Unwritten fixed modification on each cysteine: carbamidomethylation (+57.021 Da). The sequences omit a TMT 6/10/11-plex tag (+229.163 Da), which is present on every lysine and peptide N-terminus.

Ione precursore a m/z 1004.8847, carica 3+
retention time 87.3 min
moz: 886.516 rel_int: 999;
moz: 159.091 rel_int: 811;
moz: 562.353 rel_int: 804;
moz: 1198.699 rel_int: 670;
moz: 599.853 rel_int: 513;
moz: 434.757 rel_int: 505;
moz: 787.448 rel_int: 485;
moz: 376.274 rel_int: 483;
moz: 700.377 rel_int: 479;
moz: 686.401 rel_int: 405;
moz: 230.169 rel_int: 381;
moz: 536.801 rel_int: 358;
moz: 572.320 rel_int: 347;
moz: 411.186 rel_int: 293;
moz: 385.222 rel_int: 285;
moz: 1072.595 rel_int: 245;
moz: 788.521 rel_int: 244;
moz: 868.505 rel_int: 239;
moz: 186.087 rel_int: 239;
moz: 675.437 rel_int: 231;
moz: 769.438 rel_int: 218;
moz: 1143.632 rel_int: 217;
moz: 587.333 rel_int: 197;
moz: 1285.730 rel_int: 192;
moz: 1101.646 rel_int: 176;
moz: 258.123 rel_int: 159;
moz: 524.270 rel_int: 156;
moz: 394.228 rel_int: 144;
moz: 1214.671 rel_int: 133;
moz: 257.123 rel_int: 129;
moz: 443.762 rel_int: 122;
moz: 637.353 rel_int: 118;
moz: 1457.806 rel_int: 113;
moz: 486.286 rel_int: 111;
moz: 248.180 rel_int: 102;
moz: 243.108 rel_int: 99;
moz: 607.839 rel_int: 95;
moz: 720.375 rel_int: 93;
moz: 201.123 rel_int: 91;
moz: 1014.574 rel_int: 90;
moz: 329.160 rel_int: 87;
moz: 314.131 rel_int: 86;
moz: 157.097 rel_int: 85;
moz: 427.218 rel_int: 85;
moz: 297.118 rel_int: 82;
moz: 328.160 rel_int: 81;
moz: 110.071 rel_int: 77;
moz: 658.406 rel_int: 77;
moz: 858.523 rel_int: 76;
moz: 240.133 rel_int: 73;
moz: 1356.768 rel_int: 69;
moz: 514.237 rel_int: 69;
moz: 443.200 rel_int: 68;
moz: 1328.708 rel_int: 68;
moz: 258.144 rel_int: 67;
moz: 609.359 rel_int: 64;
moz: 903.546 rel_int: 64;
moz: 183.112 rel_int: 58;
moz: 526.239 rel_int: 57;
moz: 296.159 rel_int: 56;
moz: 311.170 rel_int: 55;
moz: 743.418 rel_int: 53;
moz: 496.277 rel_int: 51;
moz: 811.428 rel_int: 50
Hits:
#1 AGQTVTVWAANAGVTASPPTDLIWK (prob. 99%)
Chemical formula: C132[13C]8H220N32[15N]2O39
Error: -5.4 ppm
Bond coverage: 19 of 24
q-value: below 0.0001
Protein: Lamin-B1 (Lmnb1, P14733)
Position in protein: 493-517
Order not shown by the fragments: A1-Q3, A12-V14, P19-T20
Annotated peaks: b7 886.516, Imm-W 159.091, y2 562.353, y8 1198.699, y8^2 599.853, b6 787.448, y1 376.274, b5 686.401, intact tag 230.169, internal-PPTD 411.186, b8 1072.595, y4 788.521, b7-H2O 868.505, internal-GQ 186.087, y3 675.437, b6-H2O 769.438, b9 1143.632, b4 587.333, y9 1285.730, y7 1101.646, internal-WA 258.123, internal-PPTDL 524.270, b10 1214.671, internal-AAN 257.123, y5-NH3^2 443.762, internal-PPTDLI 637.353, y11 1457.806, b3 486.286, internal-NAG 243.108, internal-TV 201.123, internal-WAA 329.160, internal-PTD 314.131, internal-GV 157.097, internal-PTDL 427.218, internal-AANA 328.160, y3-NH3 658.406, a7 858.523, internal-GVT-H2O 240.133, y10 1356.768, internal-WAAN 443.200, b11 1328.708, internal-GVT 258.144, y5 903.546, internal-TV-H2O 183.112, internal-PPT 296.159

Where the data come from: Sample from Mus musculus. Conditions of this sample: material: CD4+ T cell blasts; extract: streptavidin affinity purification; mixed: p110δ-AviTag vs control pull-down, unstimulated vs TCR-stimulated. Proteolysis was carried out with trypsin. Fragmentation was carried out by HCD, with Q Exactive Plus as the instrument.